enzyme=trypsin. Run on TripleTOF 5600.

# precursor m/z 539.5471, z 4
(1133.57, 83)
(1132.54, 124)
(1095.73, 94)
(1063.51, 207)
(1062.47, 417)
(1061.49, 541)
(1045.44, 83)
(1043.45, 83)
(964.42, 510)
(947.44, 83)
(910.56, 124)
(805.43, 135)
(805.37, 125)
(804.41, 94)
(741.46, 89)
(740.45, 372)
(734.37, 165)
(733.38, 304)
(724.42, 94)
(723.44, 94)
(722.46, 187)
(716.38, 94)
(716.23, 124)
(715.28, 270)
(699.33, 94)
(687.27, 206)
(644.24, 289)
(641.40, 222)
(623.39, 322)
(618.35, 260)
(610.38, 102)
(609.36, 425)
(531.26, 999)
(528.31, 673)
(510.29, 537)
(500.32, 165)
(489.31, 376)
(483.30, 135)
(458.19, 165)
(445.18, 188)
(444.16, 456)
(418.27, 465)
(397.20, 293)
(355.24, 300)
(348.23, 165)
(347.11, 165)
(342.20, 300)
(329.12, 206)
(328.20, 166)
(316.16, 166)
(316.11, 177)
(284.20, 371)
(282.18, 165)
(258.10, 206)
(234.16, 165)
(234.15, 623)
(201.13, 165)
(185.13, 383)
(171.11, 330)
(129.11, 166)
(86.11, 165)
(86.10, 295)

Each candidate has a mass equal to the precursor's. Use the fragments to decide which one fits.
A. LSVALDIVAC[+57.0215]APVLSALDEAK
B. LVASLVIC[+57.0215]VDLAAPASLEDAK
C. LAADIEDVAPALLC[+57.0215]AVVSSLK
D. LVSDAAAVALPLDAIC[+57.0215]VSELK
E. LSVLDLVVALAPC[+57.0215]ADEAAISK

E, peptide LSVLDLVVALAPC[+57.0215]ADEAAISK.

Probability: 99%
Peak assignments:
171.11: int. VA
201.13: b2
234.15: y2
282.18: b3-H2O
284.20: int. VAL
316.11: int. ADE
342.20: int. LDL
347.11: int. C[+57.0215]AD
355.24: int. VALA
418.27: y4
444.16: int. PC[+57.0215]AD
489.31: y5
510.29: b5-H2O
528.31: b5
531.26: y10++
618.35: y6
623.39: b6-H2O
641.40: b6
644.24: int. PC[+57.0215]ADEA
722.46: b7-H2O
733.38: y7
740.45: b7
804.41: y8
805.43: y16-H2O++
910.56: b9
964.42: y9
1061.49: y10
1132.54: y11